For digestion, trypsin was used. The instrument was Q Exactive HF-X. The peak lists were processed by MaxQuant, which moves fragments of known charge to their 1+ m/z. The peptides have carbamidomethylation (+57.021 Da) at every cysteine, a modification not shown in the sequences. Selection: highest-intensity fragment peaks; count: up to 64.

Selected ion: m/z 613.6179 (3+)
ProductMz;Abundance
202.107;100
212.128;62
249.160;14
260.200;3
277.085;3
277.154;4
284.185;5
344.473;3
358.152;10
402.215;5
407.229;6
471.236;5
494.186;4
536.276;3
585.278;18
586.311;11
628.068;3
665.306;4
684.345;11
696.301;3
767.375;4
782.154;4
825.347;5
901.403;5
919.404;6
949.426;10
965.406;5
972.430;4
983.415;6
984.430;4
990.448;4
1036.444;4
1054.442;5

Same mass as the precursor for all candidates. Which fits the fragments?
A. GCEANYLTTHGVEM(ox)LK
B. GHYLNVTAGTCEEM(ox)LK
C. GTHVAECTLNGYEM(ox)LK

Answer: B (GHYLNVTAGTCEEM(ox)LK). Number of matched b and y ions: 3 for A, 11 for B and 3 for C.

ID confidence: confident, 99%
What each peak is: [(260.200, "y2"), (407.229, "y3"), (536.276, "y4"), (665.306, "y5"), (825.347, "y6"), (983.415, "y8"), (1054.442, "y9"), (358.152, "b3"), (471.236, "b4"), (585.278, "b5"), (684.345, "b6"), (965.406, "y8-H2O"), (990.448, "y9-CH4SO"), (1036.444, "y9-H2O"), (767.375, "b7-H2O")]